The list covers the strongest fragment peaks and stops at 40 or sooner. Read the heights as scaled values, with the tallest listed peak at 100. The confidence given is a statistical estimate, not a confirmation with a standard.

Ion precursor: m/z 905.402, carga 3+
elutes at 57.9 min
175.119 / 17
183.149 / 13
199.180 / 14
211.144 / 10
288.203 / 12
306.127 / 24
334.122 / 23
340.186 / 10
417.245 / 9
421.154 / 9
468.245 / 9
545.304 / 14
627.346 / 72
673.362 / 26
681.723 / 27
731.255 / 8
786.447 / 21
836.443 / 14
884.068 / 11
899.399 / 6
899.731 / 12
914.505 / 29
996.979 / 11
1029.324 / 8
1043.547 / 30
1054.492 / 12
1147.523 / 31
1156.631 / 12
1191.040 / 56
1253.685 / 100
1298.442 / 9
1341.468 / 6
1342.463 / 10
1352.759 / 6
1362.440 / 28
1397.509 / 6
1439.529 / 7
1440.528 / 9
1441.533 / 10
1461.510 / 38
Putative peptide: M(ox)WSGEDSTAEDDVPLEQIQQEIR with a sodium ion in place of a proton (+21.982 Da) (unlocalised)
ID confidence: more likely than not
Next best: MW(ox)SGEDSTAEDDVPLEQIQQEIR, carrying a sodium ion in place of a proton (+21.982 Da) at an undetermined site (less likely)
Precursor neutral mass: 2713.184 Da
Fragment assignments for the leading candidate: 175.119 (y1); 183.149 (int(PL-CO)); 211.144 (int(PL)); 288.203 (y2); 306.127 (a2); 334.122 (b2); 340.186 (int(PLE)); 417.245 (y3); 421.154 (b3); 468.245 (int(PLEQ)); 545.304 (y4); 627.346 (y10++); 673.362 (y5); 786.447 (y6); 884.068 (p-CH4SO+++); 899.399 (p-H2O+++); 899.731 (p-NH3+++); 914.505 (y7); 996.979 (y17++); 1043.547 (y8); 1054.492 (y18++); 1147.523 (y20++); 1156.631 (y9); 1191.040 (y21++); 1253.685 (y10); 1298.442 (b12-CH4SO); 1352.759 (y11); 1362.440 (b12); 1397.509 (b13-CH4SO); 1461.510 (b13)

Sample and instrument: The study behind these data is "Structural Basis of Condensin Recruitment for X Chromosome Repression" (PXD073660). The material is from Caenorhabditis elegans. Cleavage enzyme: trypsin. Mass spectrometer: Orbitrap Ascend.